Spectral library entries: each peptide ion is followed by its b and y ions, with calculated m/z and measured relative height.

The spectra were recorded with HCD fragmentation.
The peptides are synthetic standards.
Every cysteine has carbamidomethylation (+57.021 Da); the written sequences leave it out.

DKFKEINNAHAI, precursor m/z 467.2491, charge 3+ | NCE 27
132.102 15 y1
203.139 27 y2
244.129 15 b2
324.671 3 b5^2+
340.198 12 y3
381.213 9 b6^2+
391.198 12 b3
411.235 12 y4
438.235 6 b7^2+
495.256 3 b8^2+
505.275 18 y9^2+
519.293 6 b4
525.278 21 y5
530.775 12 b9^2+
578.809 100 y10^2+
599.304 45 b10^2+
634.823 21 b11^2+
639.321 33 y6
648.335 12 b5
752.405 9 y7
761.419 3 b6
881.448 15 y8
1060.542 9 b9

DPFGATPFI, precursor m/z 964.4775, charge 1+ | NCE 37
213.087 70 b2
279.170 78 y2
360.155 52 b3
376.223 64 y3
417.177 100 b4
477.271 13 y4
488.214 71 b5
589.262 21 b6

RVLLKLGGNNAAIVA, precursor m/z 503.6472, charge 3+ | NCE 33
189.123 48 y2
256.177 6 b2
369.261 18 b3
476.309 10 b9^2+
482.345 47 b4
533.330 41 b10^2+
568.849 40 b11^2+
604.367 100 b12^2+
610.440 10 b5
660.909 28 b13^2+
723.524 10 b6
780.545 3 b7
951.610 4 b9
1065.653 3 b10
1207.727 3 b12

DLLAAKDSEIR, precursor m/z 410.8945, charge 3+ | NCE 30
175.119 23 y1
229.118 49 b2
288.203 49 y2
342.202 5 b3
374.203 54 y6^2+
409.722 67 y7^2+
417.246 5 y3
445.241 100 y8^2+
501.783 87 y9^2+
504.278 41 y4
619.305 100 y5
747.400 31 y6
818.437 33 y7
889.474 10 y8

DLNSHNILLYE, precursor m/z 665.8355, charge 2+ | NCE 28
148.060 23 y1
229.118 2 b2
311.124 100 y2
397.693 4 b7^2+
424.208 6 y3
454.235 10 b8^2+
510.777 5 b9^2+
537.292 1 y4
567.252 4 b5
681.295 14 b6
794.379 33 b7
907.463 54 b8
1020.547 52 b9
1183.611 4 b10

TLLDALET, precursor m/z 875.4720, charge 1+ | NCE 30
120.066 6 y1
215.139 100 b2
249.108 18 y2
328.223 85 b3
514.287 39 b5
548.256 12 y5
627.371 24 b6
661.340 9 y6
756.414 9 b7

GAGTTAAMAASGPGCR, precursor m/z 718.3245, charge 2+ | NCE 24
175.119 6 y1
287.135 17 b4
335.150 4 y2
388.183 9 b5
459.220 18 b6
489.224 33 y4
530.257 23 b7
546.245 79 y5
575.261 5 y12^2+
625.784 1 y13^2+
633.277 82 y6
654.295 7 y14^2+
661.297 25 b8
704.314 96 y7
732.334 24 b9
775.352 100 y8
803.372 22 b10
890.404 24 b11
906.392 97 y9
947.425 9 b12
977.429 97 y10
1044.478 1 b13
1048.466 47 y11
1149.514 30 y12
1261.530 3 b15
1307.583 1 y14

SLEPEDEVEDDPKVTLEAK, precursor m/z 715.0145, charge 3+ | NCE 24
201.123 38 b2
218.150 4 y2
330.166 16 b3
443.274 10 y8^2+
558.301 2 y10^2+
561.324 1 y5
622.822 7 y11^2+
672.356 7 y12^2+
736.878 3 y13^2+
794.391 7 y14^2+
858.912 5 y15^2+
885.540 8 y8
898.925 2 b16^2+
907.439 100 y16^2+
963.447 9 b17^2+
971.960 19 y17^2+
1000.567 1 y9
1244.637 1 y11

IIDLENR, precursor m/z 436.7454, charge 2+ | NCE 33
175.119 23 y1
227.175 7 b2
289.162 19 y2
342.202 4 b3
418.204 6 y3
531.289 33 y4
646.315 100 y5
759.400 28 y6

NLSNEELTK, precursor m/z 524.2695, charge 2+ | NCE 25
147.113 3 y1
228.134 30 b2
248.160 3 y2
315.166 3 b3
361.245 2 y3
467.248 6 y8^2+
490.287 2 y4
619.330 3 y5
733.373 13 y6
820.405 100 y7
933.489 2 y8

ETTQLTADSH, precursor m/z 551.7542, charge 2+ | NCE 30
156.077 27 y1
231.098 12 b2
243.109 38 y2
265.614 2 y5^2+
332.145 4 b3
358.136 21 y3
386.185 4 y7^2+
429.173 35 y4
436.709 8 y8^2+
460.204 5 b4
487.233 1 y9^2+
530.221 100 y5
573.288 3 b5
643.305 70 y6
771.363 12 y7
872.411 21 y8